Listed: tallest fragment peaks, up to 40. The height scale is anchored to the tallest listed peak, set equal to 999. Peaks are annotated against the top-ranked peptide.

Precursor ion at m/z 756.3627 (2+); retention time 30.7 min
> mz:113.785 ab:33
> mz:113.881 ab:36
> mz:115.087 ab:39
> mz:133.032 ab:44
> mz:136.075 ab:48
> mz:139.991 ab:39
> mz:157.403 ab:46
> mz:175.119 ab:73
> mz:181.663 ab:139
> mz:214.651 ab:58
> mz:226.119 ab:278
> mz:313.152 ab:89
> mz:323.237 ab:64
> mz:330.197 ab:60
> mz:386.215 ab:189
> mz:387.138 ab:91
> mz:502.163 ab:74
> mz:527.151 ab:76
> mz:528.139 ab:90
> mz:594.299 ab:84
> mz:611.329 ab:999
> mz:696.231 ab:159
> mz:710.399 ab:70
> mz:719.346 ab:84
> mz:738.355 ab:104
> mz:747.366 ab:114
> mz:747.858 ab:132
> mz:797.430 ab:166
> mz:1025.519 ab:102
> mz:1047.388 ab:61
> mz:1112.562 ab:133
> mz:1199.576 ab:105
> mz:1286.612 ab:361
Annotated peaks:
  175.119 y1
  386.215 y3
  611.329 y6
  710.399 y7
  797.430 y8
  1025.519 y10
  1112.562 y11
  1199.576 y12
  1286.612 y13
  226.119 b2
  313.152 b3
  594.299 y6-NH3
  747.366 precursor-H2O++
  747.858 precursor-NH3++
Shortlist:
1. PQSSSNNSVPGAPNR (99%)
PTMs: none | Theoretical neutral mass: 1510.7124 Da | Error: -1.0 ppm | Matched intensity: 68% | Backbone bonds with an ion: 9 of 14 | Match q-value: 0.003 | Protein match: DNA-directed RNA polymerase subunit beta (rpoB, P9WGY9) | Location: 24-38 | Observed mass: 1510.711 Da

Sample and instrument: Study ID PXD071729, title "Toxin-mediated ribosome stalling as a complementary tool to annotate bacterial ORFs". The biological material was derived from Mycobacterium tuberculosis H37Rv. Proteolytic enzyme: trypsin. Run on Orbitrap Eclipse.